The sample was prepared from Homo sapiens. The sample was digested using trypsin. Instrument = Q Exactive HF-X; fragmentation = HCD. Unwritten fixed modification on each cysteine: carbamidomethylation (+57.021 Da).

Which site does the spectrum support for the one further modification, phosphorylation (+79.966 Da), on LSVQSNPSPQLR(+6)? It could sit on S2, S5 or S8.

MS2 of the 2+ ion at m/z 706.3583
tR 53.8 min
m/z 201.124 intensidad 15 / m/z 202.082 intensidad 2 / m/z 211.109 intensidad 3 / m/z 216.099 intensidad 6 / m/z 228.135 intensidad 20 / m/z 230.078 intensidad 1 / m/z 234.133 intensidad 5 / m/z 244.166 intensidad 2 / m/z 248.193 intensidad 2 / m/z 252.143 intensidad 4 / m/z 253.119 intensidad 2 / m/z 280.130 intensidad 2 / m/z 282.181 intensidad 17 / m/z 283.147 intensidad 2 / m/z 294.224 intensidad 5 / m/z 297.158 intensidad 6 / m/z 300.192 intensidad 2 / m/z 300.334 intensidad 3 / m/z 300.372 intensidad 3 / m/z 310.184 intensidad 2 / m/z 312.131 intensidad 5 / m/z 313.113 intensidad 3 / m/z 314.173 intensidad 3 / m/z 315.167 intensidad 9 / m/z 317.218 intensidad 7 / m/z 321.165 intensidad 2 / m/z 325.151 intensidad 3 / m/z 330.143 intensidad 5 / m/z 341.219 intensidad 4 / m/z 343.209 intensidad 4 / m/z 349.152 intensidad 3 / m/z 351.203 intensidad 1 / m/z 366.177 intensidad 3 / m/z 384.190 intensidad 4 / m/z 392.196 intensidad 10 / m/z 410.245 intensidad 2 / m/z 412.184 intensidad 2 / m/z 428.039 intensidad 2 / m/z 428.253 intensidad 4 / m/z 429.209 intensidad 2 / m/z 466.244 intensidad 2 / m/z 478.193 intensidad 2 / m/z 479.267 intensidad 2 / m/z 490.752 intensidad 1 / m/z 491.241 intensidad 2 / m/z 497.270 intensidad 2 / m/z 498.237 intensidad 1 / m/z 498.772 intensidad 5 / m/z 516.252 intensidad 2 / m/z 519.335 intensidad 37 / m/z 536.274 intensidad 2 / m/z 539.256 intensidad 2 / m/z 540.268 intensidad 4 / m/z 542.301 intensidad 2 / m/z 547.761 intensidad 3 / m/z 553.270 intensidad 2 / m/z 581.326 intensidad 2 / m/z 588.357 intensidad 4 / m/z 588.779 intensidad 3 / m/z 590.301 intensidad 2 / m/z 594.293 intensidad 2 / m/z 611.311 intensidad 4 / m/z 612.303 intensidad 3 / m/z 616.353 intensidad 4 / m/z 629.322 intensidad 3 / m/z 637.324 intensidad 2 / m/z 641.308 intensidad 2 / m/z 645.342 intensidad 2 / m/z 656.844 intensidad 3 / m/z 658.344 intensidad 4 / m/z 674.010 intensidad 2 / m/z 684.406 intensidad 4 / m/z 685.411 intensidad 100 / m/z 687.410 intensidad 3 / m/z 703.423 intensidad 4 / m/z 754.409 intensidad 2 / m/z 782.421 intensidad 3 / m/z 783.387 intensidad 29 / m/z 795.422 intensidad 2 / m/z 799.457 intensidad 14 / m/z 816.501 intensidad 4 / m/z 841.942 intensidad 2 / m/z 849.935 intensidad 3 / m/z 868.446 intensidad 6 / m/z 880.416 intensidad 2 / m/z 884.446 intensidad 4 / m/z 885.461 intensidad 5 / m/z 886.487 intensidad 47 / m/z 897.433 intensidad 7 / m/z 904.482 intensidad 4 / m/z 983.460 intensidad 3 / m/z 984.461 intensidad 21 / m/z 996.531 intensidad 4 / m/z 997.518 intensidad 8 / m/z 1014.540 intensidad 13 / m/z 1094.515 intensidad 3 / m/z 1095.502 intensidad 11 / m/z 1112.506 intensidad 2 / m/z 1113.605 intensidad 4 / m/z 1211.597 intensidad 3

S8 fits y6^2 at 392.196, y6 at 783.387 and y7 at 897.433; the alternative, S5, fails to. Putting the modification on S8 matches b2 at 201.124, y6 at 783.387 and y8 at 984.461; putting it on S2 does not. The modification lies on S8, hence LSVQSNPS(ph)PQLR(+6).

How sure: 0.99
Fragment matches: 294.22 = y2, 519.34 = y4, 783.39 = y6, 392.20 = y6^2, 897.43 = y7, 984.46 = y8, 1211.60 = y10, 201.12 = b2, 300.19 = b3, 428.25 = b4, 629.32 = b6, 588.36 = y5-98, 685.41 = y6-98, 343.21 = y6-98^2, 799.46 = y7-98, 886.49 = y8-98, 1014.54 = y9-98, 1094.52 = y9-18, 1095.50 = y9-17, 547.76 = y9-18^2, 1113.61 = y10-98, 641.31 = y11-17^2, 282.18 = b3-18, 410.25 = b4-18, 497.27 = b5-18, 611.31 = b6-18, 612.30 = b6-17, 202.08 = internal-SN, 216.10 = internal-QS, 228.14 = internal-VQ, 297.16 = internal-SVQ-18, 312.13 = internal-QSN-18, 315.17 = internal-SVQ, 330.14 = internal-QSN, 429.21 = internal-VQSN